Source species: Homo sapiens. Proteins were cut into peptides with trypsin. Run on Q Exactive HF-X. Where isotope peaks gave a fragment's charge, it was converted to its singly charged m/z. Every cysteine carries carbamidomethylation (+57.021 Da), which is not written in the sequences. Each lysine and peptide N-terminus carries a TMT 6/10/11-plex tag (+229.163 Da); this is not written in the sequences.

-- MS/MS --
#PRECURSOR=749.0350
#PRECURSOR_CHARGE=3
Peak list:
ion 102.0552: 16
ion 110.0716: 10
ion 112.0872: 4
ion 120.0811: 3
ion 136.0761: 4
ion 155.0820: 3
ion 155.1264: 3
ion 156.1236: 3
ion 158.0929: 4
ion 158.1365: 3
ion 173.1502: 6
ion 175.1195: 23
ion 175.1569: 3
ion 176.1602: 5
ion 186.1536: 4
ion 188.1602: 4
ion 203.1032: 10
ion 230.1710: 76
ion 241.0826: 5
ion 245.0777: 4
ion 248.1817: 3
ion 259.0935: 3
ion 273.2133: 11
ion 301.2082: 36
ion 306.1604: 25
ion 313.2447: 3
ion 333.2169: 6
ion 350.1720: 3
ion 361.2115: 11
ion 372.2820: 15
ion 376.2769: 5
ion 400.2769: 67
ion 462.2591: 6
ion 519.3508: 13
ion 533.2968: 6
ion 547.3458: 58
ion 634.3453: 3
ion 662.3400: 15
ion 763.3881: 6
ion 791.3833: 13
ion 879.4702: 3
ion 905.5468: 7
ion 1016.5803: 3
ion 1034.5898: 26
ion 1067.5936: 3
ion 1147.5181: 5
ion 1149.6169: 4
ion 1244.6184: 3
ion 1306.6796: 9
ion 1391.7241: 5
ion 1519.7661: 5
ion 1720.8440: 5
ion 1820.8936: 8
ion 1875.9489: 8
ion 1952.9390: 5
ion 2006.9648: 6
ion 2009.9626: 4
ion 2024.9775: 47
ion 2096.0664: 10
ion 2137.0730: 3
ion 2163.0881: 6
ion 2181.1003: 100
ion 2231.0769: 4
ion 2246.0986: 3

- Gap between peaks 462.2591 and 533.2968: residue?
  The spacing comes out at 71.0377. That corresponds to alanine (A), residue mass 71.0371.

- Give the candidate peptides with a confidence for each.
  {"MTAEEM(ox)ASDELKEMR": "99%"}

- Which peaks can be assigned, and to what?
  230.1710 = cleaved tag; 1034.5898 = y6+; 306.1604 = y2+; 175.1195 = y1+; 102.0552 = E immonium; 662.3400 = b4+; 791.3833 = b5+; 361.2115 = b1+; 1820.8936 = y14-CH4SO+; 1875.9489 = b13-CH4SO+; 905.5468 = y5+; 333.2169 = a1+; 462.2591 = b2+; 763.3881 = a5+; 533.2968 = b3+; 1147.5181 = b9-CH4SO+; 1519.7661 = y11-CH4SO+; 158.0929 = y1-NH3+; 1149.6169 = y7+; 112.0872 = R-NH3 immonium; 634.3453 = a4+; 1016.5803 = y6-H2O+

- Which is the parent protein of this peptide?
  Transcription elongation factor A protein 1 (TCEA1, P23193), residues 223 to 237.

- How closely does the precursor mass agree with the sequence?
  The deviation from the calculated m/z of 749.0353 is -0.5 ppm.

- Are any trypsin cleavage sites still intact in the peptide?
  The peptide has 1, after K12.